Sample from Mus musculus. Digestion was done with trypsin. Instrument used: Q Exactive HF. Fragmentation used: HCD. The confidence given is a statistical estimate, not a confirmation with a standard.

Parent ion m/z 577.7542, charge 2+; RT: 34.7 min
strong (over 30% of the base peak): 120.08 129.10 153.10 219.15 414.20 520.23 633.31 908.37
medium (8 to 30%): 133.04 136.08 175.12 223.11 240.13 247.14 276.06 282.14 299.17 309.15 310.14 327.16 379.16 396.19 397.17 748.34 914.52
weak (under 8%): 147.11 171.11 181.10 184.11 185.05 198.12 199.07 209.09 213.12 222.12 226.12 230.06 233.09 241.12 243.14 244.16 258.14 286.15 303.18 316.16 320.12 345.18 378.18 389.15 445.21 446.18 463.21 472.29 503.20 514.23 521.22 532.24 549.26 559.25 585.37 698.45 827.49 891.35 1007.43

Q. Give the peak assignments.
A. y1+ +R at 175.12, y2+ +Q at 303.18, y3+ +C[Carbamidomethyl] at 463.21, y4+ +G at 520.23, y5+ +L at 633.31, y6+ +D at 748.34, y7+ +C[Carbamidomethyl] at 908.37, y8+ +V at 1007.43, b2+ +FV at 247.14, y2-NH3+ at 286.15, y3-NH3+ at 446.18, y4-NH3+ at 503.20, y7-NH3+ at 891.35, a2+ at 219.15, int(LG) at 171.11, int(C[Carbamidomethyl]D) at 276.06, int(C[Carbamidomethyl]DL) at 389.15, F immonium at 120.08, C(cam) immonium at 133.04

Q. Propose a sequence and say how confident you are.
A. FVC[Carbamidomethyl]DLGC[Carbamidomethyl]QR
ID confidence: 99%

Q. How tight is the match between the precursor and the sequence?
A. Referenced to the computed m/z of 577.7577, the error is -6.1 ppm.

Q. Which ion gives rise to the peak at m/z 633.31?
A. That peak, m/z 633.31, is y5+: the last 5 residues (LGCQR), charge 1+.

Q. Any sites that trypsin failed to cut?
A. Count: 0.